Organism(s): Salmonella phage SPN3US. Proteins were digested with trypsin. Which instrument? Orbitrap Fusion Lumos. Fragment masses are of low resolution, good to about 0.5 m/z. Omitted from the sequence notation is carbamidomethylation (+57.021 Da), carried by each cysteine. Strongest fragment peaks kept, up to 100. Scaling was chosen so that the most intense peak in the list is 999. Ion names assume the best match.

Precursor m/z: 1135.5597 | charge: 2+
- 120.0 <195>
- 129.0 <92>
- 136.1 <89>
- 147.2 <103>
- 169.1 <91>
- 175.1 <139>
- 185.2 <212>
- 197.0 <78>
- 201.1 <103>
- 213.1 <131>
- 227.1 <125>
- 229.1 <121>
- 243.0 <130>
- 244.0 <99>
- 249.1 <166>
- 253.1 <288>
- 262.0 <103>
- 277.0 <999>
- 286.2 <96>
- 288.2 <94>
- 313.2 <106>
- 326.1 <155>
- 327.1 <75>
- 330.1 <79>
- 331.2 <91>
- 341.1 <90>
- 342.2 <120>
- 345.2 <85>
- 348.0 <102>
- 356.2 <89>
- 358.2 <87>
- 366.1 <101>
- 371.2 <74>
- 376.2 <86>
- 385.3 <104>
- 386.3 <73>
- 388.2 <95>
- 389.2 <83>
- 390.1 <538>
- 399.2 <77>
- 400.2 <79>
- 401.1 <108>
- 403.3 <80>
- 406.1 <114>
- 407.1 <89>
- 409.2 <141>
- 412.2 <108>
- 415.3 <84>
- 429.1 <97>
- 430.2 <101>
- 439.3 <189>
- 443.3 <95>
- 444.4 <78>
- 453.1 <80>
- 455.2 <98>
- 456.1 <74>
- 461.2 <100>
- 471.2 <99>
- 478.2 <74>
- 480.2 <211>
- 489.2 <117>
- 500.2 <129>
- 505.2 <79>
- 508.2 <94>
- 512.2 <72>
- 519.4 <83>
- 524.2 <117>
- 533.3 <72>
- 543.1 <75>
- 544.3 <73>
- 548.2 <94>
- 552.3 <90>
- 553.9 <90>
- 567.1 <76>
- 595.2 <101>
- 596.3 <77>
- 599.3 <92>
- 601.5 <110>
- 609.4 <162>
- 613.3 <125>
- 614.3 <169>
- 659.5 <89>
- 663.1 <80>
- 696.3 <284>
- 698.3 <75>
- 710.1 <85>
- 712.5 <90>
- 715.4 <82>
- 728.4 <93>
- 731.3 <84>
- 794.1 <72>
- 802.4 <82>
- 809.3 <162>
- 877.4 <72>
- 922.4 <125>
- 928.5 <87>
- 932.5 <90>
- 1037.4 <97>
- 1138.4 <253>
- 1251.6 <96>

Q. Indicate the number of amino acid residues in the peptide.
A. The peptide has 20 residues.

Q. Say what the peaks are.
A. 262.0 = y2 +DK, 409.2 = y3 +F, 480.2 = y4 +A, 696.3 = y6 +SE, 809.3 = y7 +L, 922.4 = y8 +L, 1037.4 = y9 +D, 1138.4 = y10 +T, 1251.6 = y11 +I, 277.0 = b2 +FE, 390.1 = b3 +L, 489.2 = b4 +V, 129.0 = y1-18, 471.2 = b4-18, 249.1 = a2, 461.2 = a4

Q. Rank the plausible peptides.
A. FELVEGTDQITDLLSEAFDK
Estimated probability: 99%
Could also be: none close

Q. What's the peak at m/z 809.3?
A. That peak, m/z 809.3, is y7: the last 7 residues (LSEAFDK), charge 1+.

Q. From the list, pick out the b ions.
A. b2, b3 and b4.

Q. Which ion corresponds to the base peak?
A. m/z 277.0: b2, the first 2 residues (FE), charge 1+.